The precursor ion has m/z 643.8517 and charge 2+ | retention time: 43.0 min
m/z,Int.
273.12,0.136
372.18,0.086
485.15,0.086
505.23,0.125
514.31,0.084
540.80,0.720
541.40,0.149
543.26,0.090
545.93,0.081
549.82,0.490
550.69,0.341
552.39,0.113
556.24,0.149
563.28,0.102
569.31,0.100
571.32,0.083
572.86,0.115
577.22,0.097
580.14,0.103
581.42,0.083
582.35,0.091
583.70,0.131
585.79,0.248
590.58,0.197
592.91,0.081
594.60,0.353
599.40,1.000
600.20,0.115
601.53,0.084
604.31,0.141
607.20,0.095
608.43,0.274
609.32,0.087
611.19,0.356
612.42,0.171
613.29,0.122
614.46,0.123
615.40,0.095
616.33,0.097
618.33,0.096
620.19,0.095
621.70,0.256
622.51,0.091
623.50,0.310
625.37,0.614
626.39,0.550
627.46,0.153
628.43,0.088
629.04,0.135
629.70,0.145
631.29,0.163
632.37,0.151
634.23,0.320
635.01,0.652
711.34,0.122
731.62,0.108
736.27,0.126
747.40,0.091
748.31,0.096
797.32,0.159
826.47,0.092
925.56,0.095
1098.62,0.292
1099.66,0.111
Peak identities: 563.28 = y6, 634.23 = y7 +A, 608.43 = y13²⁺, 556.24 = b6, 1098.62 = b12, 549.82 = b12²⁺, 599.40 = b13²⁺ or y13-H2O²⁺, 635.01 = p-H2O²⁺, 1099.66 = b12 13C
Best hit: ALVSGKPAESSAVA (0.99)
Mods: none | Precursor mass error: +0.8 ppm | Specificity: one end was not made by the enzyme

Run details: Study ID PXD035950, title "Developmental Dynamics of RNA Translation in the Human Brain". Sample origin: Homo sapiens. Conditions of this sample: material: neurons. The sample was digested using trypsin. The mass spectrometer used was LTQ Orbitrap Velos, with CID as the fragmentation method. Fragment tolerance: 0.5 m/z.